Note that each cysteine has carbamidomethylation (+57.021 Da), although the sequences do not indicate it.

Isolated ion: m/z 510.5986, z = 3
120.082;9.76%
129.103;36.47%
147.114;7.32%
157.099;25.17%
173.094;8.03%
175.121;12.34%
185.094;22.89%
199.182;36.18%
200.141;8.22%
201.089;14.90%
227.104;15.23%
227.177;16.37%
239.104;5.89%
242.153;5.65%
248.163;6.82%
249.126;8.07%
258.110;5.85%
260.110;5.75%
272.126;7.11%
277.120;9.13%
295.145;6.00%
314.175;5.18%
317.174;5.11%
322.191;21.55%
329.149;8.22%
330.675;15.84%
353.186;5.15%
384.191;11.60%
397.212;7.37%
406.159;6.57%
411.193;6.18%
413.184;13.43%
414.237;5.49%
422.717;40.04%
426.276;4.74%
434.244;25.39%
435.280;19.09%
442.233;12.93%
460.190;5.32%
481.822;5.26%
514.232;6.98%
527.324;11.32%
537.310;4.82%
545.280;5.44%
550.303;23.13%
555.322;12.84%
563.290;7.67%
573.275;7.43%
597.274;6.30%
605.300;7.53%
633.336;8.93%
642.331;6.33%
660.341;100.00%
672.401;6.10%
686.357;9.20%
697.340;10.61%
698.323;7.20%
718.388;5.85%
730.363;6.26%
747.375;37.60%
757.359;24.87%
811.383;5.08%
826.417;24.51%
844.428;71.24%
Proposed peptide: LLAEAGMPSPEWTK
Assignment confidence: near certain, 99%
Mods: none
Calculated mass: 1528.7596 Da
Cleavages seen: 9 of 13
From protein: Pseudouridylate synthase TRUB1 (TRUB1, Q8WWH5)
Residues: 93-106
Organism: Homo sapiens
Precursor neutral mass: 1528.774 Da
Marked peaks:
| m/z | ion |
|---|---|
| 129.103 | y1-H2O |
| 147.114 | y1 |
| 157.099 | int PS-CO |
| 173.094 | int AE-CO |
| 185.094 | int PS |
| 199.182 | a2 |
| 201.089 | int AE |
| 227.104 | int PE |
| 227.177 | b2 |
| 248.163 | y2 |
| 258.110 | int EAG |
| 260.110 | int AGM |
| 272.126 | int AEA |
| 314.175 | int LAE |
| 329.149 | int AEAG |
| 330.675 | y5++ |
| 411.193 | int PSPE |
| 413.184 | int PEW |
| 422.717 | y7++ |
| 434.244 | y3 |
| 514.232 | int PEWT |
| 527.324 | a6 |
| 537.310 | b6-H2O |
| 545.280 | y4-H2O |
| 555.322 | b6 |
| 563.290 | y4 |
| 597.274 | int PSPEW |
| 642.331 | y5-H2O |
| 660.341 | y5 |
| 686.357 | b7 |
| 698.323 | int PSPEWT |
| 747.375 | y6 |
| 826.417 | y7-H2O |
| 844.428 | y7 |

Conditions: The sample was prepared from Homo sapiens. Enzyme: trypsin. Precursors were fragmented using HCD.